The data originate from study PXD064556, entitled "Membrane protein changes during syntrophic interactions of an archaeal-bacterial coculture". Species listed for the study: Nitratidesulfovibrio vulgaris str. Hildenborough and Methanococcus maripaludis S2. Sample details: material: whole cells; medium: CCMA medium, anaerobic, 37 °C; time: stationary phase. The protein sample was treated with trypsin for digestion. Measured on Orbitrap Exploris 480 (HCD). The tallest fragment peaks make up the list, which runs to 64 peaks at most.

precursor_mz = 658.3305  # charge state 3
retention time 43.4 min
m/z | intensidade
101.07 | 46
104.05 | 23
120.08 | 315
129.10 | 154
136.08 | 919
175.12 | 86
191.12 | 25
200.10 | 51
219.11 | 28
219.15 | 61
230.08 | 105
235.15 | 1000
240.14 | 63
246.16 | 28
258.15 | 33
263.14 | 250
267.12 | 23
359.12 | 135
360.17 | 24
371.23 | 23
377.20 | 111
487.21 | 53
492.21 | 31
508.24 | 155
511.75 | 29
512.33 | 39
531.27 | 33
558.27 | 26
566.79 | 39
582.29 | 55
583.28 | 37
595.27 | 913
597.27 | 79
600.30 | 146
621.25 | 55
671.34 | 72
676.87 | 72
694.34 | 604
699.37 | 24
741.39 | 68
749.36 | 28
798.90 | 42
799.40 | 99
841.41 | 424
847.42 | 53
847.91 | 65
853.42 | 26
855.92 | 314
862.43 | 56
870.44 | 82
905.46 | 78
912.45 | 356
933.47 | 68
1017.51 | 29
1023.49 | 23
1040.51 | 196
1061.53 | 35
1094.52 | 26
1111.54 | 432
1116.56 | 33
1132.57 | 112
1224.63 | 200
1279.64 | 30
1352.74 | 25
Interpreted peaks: Q immonium (101.07) | M immonium (104.05) | F immonium (120.08) | Y immonium (136.08) | y1 (175.12) | int. AF-CO (191.12) | int. AQ (200.10) | int. AF (219.11) | int. ND (230.08) | a2 (235.15) | int. EK-H2O (240.14) | y2 (246.16) | int. EK (258.15) | b2 (263.14) | int. NDE (359.12) | y3-NH3 (360.17) | int. EKI (371.23) | y3 (377.20) | int. NDEK (487.21) | b4 (492.21) | y4 (508.24) | y9-H2O^2 (511.75) | b9^2 (531.27) | b10-NH3^2 (558.27) | b10^2 (566.79) | y5 (595.27) | b5 (621.25) | y12^2 (676.87) | y6 (694.34) | y13^2 (741.39) | b6 (749.36) | b14^2 (798.90) | y7 (841.41) | y15-NH3^2 (847.42) | y15-NH3^2 iso1 (847.91) | y15^2 (855.92) | b7 (862.43) | y16^2 (905.46) | y8 (912.45) | b8 (933.47) | y9-NH3 (1023.49) | y9 (1040.51) | b9 (1061.53) | y10-NH3 (1094.52) | y10 (1111.54) | b10 (1132.57) | y11 (1224.63) | b11 (1279.64)
Peptide: YVNDEKIAQAFVSMMAR
Match probability: 99%
Mods: none
Elemental formula: C86H137N23O26S2
Share of listed intensity explained: 89%
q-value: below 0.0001
From protein: Oligopeptide/dipeptide ABC transporter, periplasmic oligopeptide/dipeptide-binding protein (DVU_0169, Q72FP4)
Location: 366-382